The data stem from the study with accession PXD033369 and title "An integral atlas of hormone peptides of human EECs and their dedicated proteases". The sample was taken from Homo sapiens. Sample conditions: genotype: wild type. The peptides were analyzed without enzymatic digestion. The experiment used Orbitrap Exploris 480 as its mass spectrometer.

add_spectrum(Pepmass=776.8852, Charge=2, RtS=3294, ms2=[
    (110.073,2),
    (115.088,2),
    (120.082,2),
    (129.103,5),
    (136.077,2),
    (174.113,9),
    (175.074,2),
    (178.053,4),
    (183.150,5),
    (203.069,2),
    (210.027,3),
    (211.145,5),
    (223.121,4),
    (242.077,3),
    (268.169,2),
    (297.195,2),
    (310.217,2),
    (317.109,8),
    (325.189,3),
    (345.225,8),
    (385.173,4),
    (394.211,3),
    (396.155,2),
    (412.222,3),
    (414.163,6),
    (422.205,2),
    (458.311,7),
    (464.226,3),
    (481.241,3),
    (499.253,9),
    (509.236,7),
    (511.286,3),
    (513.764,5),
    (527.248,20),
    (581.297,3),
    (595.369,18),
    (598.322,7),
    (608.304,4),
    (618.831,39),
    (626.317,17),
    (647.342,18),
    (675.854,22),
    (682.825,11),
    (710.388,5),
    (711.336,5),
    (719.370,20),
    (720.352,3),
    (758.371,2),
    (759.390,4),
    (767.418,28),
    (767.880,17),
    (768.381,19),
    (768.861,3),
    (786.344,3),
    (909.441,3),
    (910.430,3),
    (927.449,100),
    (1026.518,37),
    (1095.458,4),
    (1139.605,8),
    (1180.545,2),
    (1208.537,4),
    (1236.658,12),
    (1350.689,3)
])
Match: DSGGPLVC(cam)GDHLRGL (high, 99%)
Formula: C64H105N21O22S
Theoretical neutral mass: 1551.7464 Da
Precursor mass error: +6.1 ppm
Intensity explained: 88%
Cleavages seen: 14 of 14
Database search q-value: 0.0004
Taxon: Homo sapiens
Order not fixed by the main ion series: none
Marked peaks:
* 110.07 = imm(H)
* 175.07 = a2
* 183.15 = internal PL-CO
* 203.07 = b2
* 211.15 = internal PL
* 242.08 = b3-H2O
* 317.11 = b4
* 325.19 = internal GGPL
* 345.23 = y3
* 396.16 = b5-H2O
* 414.16 = b5
* 458.31 = y4
* 464.23 = y8²⁺
* 499.25 = a6
* 509.24 = b6-H2O
* 513.76 = y9²⁺
* 527.25 = b6
* 595.37 = y5
* 598.32 = a7
* 608.30 = b7-H2O
* 618.83 = y11²⁺
* 626.32 = b7
* 647.34 = y12²⁺
* 675.85 = y13²⁺
* 682.83 = b13²⁺
* 710.39 = y6
* 711.34 = b14²⁺
* 719.37 = y14²⁺
* 767.42 = y7
* 767.88 = p-H2O²⁺
* 768.38 = p-H2O²⁺ iso1
* 786.34 = b8
* 909.44 = y8-H2O
* 910.43 = y8-NH3
* 927.45 = y8
* 1026.52 = y9
* 1095.46 = b11
* 1139.61 = y10
* 1180.55 = a12
* 1208.54 = b12
* 1236.66 = y11
* 1350.69 = y13